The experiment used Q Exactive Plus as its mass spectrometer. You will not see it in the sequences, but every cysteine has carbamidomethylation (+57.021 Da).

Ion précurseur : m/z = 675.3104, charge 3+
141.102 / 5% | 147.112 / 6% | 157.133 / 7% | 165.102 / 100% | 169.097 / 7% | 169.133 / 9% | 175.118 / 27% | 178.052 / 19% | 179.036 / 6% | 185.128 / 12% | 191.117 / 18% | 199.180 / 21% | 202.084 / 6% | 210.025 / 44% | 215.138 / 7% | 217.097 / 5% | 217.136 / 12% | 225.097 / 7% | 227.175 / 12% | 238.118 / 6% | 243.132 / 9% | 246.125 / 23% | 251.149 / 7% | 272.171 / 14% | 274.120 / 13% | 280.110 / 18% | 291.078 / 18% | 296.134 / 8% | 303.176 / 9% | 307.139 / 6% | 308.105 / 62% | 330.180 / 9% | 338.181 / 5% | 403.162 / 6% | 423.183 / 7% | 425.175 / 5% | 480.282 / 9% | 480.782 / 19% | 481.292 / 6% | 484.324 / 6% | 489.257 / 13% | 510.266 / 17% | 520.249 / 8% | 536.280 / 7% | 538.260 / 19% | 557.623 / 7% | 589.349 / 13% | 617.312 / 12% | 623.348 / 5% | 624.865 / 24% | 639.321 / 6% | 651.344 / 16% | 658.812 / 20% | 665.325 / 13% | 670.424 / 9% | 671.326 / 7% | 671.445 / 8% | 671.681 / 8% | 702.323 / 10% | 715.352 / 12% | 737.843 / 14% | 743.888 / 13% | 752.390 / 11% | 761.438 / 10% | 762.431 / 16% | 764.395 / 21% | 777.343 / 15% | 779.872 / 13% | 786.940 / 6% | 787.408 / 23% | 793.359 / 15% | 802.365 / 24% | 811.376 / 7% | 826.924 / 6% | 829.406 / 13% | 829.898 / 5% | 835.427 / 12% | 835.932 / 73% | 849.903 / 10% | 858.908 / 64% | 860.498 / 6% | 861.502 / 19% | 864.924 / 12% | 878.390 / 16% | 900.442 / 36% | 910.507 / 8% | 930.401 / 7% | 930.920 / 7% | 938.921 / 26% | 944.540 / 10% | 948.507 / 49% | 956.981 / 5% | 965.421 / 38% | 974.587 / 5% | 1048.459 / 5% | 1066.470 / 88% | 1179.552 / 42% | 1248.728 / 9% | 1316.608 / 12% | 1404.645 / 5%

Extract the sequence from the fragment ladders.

The uncharged mass of the precursor at m/z 675.3104 (3+) is 2022.909 Da.

y ions, from the C-terminus, starting at water plus a proton (19.018):
y1 175.118: +156.100 = R
y2 303.176: +128.058 = Q
y3 489.257: +186.081 = W
y4 617.312: +128.055 = Q
y5 777.343: +160.031 = C(+57.02)
y6 878.390: +101.047 = T
y7 965.421: +87.031 = S
y8 1066.470: +101.049 = T
y9 1179.552: +113.082 = L/I
y10 1316.608: +137.056 = H
From the last y ion to the intact peptide (MH+): 707.31 = a gap that this step does not resolve

Result: [707.31]HLTSTCQWQR, incomplete where a mass is shown. Leu and Ile weigh the same, so both are written L.

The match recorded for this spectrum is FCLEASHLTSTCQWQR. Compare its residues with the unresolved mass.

FC(cam)LEAS weighs 707.295, for the gap of 707.31.
Whole peptide: calculated 2022.904 Da, measured 2022.909.

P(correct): 99%
Ion assignments:
175.118 y1+ +R
303.176 y2+ +Q
489.257 y3+ +W
617.312 y4+ +Q
777.343 y5+ +C
878.390 y6+ +T
965.421 y7+ +S
1066.470 y8+ +T
1179.552 y9+ +L
1316.608 y10+ +H
658.812 y10++
702.323 y11++ +S
737.843 y12++ +A
802.365 y13++ +E
858.908 y14++ +L
938.921 y15++ +C
308.105 b2+ +FC
423.183 b7++
1048.459 y8-H2O+
793.359 y13-H2O++
849.903 y14-H2O++
930.401 y15-NH3++
280.110 a2+
296.134 int(ASH)
338.181 int(SHL)
403.162 int(CLE)
425.175 int(EASH)